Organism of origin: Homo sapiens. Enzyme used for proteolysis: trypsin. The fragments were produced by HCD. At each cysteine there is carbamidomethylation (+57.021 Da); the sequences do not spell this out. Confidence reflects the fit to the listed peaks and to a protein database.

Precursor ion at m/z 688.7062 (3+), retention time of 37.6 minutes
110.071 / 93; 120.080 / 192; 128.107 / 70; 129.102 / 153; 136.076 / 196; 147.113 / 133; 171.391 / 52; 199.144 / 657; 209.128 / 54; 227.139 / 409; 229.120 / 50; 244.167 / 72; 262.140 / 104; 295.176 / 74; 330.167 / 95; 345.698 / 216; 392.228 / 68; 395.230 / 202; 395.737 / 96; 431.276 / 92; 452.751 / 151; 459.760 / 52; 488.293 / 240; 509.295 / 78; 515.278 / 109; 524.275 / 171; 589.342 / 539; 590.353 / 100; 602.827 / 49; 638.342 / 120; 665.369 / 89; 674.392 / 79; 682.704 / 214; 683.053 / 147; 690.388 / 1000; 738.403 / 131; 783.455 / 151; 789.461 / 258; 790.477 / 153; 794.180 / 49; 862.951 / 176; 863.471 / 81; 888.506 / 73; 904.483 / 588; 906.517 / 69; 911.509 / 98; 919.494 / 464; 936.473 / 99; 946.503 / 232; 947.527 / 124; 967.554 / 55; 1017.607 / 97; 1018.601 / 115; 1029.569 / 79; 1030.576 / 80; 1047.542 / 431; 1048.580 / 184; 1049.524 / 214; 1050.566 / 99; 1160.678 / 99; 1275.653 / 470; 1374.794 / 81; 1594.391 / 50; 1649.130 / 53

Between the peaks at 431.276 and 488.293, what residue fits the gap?
Peak-to-peak difference 57.017; matches glycine (G), residue mass 57.021.

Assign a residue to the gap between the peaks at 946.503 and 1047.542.
The match is threonine (T): gap 101.039, residue mass 101.048.

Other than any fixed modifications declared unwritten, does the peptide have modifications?
Yes: acetylation on the N-terminus.

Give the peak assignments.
[(147.113, "y1 +K"), (431.276, "y3 +QR"), (488.293, "y4 +G"), (589.342, "y5 +T"), (295.176, "y5 2+"), (690.388, "y6 +T"), (345.698, "y6 2+"), (789.461, "y7 +V"), (395.230, "y7 2+"), (904.483, "y8 +D"), (452.751, "y8 2+"), (509.295, "y9 2+ +L"), (862.951, "y15 2+"), (919.494, "y16 2+ +L"), (227.139, "b2 +(ac)-AL"), (392.228, "b7 2+"), (946.503, "b8 +Y"), (1047.542, "b9 +T"), (524.275, "b9 2+"), (1275.653, "b11 +LD"), (638.342, "b11 2+"), (738.403, "b13 2+ +VT"), (129.102, "y1-H2O"), (209.128, "b2-H2O"), (515.278, "b9-H2O 2+"), (199.144, "a2"), (682.704, "p-H2O 3+"), (229.120, "int(LD)"), (330.167, "int(TLD)"), (136.076, "imm(Y)")]

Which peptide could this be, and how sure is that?
(ac)-ALLERTGYTLDVTTGQRK
Certainty: 99%

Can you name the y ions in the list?
y1, y3, y4, y5, y6, y7, y8, y9, y15 and y16.

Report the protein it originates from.
Heterogeneous nuclear ribonucleoprotein Q (SYNCRIP, O60506), residues 126 to 143 (shared; other genes: 1).

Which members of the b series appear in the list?
b2, b7, b8, b9, b11 and b13.

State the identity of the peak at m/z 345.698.
At m/z 345.698 the ion is y6 2+, which denotes the last 6 residues (TTGQRK), charge 2+.